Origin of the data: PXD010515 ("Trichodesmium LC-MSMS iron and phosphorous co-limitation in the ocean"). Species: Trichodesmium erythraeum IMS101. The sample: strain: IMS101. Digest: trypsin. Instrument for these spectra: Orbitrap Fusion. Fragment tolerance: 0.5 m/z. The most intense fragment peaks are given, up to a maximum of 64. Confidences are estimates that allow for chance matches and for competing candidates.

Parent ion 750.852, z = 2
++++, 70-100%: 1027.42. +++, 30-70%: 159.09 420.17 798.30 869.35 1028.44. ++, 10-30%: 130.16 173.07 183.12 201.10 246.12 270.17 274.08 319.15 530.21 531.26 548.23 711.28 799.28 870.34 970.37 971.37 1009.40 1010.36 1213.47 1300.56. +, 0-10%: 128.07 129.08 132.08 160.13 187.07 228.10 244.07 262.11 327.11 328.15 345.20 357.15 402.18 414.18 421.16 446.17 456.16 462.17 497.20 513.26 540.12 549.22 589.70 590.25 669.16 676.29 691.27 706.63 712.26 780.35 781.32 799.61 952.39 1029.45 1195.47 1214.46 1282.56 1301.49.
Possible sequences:
1) VTSWGTASYQTGDK [0.99]
PTMs: none; Explained intensity: 79%; Bond coverage: 11 of 13; Protein match: Twin-arginine translocation pathway signal (Tery_3845, Q10XY7); Precursor neutral mass: 1499.689 Da
Marked peaks:
* 159.09 = imm W
* 173.07 = a2
* 183.12 = b2-H2O
* 201.10 = b2
* 244.07 = y2-H2O
* 262.11 = y2
* 270.17 = b3-H2O
* 319.15 = y3
* 402.18 = y4-H2O
* 420.17 = y4
* 421.16 = y4 isotope
* 446.17 = a4
* 456.16 = b4-H2O
* 513.26 = b5-H2O
* 530.21 = y5-H2O
* 531.26 = b5
* 548.23 = y5
* 549.22 = y5 isotope
* 711.28 = y6
* 712.26 = y6 isotope
* 780.35 = y7-H2O
* 781.32 = y7-NH3
* 798.30 = y7
* 799.28 = y7 isotope
* 869.35 = y8
* 870.34 = y8 isotope
* 952.39 = y9-H2O
* 970.37 = y9
* 971.37 = y9 isotope
* 1009.40 = y10-H2O
* 1027.42 = y10
* 1028.44 = y10 isotope
* 1195.47 = y11-H2O
* 1213.47 = y11
* 1214.46 = y11 isotope
* 1282.56 = y12-H2O
* 1300.56 = y12
* 1301.49 = y12 isotope